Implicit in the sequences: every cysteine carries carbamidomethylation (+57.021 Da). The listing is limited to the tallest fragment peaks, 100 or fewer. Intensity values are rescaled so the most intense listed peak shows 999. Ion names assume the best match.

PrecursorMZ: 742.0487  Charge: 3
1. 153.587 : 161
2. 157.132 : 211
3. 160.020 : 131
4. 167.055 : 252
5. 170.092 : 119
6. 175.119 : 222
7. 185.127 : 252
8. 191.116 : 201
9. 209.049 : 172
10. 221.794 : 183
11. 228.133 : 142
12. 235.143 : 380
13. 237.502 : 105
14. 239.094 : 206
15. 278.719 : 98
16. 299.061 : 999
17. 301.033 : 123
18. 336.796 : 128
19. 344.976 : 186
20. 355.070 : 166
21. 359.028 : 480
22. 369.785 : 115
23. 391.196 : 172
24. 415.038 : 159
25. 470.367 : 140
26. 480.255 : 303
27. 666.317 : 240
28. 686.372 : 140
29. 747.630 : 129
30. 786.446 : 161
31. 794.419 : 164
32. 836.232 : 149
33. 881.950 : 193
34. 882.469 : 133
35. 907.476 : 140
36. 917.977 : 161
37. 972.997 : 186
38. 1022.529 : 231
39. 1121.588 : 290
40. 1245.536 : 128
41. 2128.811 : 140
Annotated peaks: 175.119 y1 +R, 480.255 y4 +GTF, 666.317 y6 +AD, 794.419 y7 +K, 1022.529 y9 +DL, 1121.588 y10 +V, 686.372 y12^2+ +HL, 881.950 y15^2+ +IYD, 391.196 b3 +YVQ, 972.997 y17-NH3^2+, 235.143 a2
Peptide: YVQAIYDHLVDLKADGTFR
Reliability: 0.99
PTMs: none | Formula: C102H154N26O30 | Share of listed intensity explained: 30% | Cleavages seen: 9 of 18 | Precursor neutral mass: 2223.124 Da | Residues whose order the peaks leave open: Y1-Q3, I5-D7, H8-L9, D11-L12, A14-D15, G16-F18

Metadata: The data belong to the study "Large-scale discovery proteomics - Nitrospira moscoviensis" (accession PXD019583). Sample from Nitrospira moscoviensis. Sample conditions: run type: fraction series; strain: M-1; genome: NZ_CP011801.1; material: cells; medium: NOB mineral salts medium with nitrite; setting: membrane bioreactor, steady state; extract: soluble protein fraction, high pH reversed-phase fractionated; fraction: high pH fraction 8. Protein digestion was performed with trypsin. The spectra were recorded on Q Exactive.